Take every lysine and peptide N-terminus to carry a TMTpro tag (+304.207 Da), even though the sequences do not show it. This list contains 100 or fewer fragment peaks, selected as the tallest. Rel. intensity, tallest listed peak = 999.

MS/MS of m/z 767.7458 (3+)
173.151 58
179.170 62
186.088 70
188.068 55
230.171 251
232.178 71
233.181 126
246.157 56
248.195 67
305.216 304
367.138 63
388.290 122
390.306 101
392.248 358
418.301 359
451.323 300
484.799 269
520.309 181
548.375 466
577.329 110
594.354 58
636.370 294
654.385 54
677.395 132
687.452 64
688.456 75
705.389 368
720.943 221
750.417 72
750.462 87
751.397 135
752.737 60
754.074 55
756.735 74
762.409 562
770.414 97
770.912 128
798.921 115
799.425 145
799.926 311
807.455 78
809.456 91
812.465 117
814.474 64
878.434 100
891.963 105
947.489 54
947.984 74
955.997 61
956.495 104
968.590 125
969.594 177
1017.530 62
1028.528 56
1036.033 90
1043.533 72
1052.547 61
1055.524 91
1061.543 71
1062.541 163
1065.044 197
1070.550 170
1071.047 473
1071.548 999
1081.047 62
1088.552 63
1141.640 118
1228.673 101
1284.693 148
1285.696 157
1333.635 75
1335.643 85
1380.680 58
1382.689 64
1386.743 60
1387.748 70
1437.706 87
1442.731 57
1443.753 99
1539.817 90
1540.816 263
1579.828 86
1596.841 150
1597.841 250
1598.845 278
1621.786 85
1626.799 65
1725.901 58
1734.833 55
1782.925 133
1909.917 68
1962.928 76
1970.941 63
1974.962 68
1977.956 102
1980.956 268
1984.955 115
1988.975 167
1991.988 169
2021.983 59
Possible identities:
1. SQGQGPGTGSGDTYRPK, 0.99
Mods: only the fixed ones | Calculated mass: 2300.2006 Da | Mass error: +6.5 ppm | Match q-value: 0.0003 | Measured neutral mass: 2300.216 Da | Order not fixed by the main ion series: P6-T8, G9-D12, T13-R15
Peak labels:
mz,ion
451.323,y1+
548.375,y2+
968.590,y5+
484.799,y5++
1284.693,y9+
1539.817,y12+
770.414,y12++
1596.841,y13+
798.921,y13++
392.248,b1+
520.309,b2+
577.329,b3+
705.389,b4+
762.409,b5+
1017.530,b8+
1333.635,b12+
687.452,y3-NH3+
677.395,a4+
305.216,tag ion
770.912,y12++ M+1
799.425,y13++ M+1
1285.696,y9+ M+1
1597.841,y13+ M+1
1598.845,y13+ M+2

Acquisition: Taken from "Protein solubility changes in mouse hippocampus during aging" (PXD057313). Biological source: Mus musculus. Sample conditions: run type: fraction series; material: hippocampus; fraction: 40. The digestion used trypsin. Which instrument and fragmentation? Orbitrap Exploris 480 and HCD.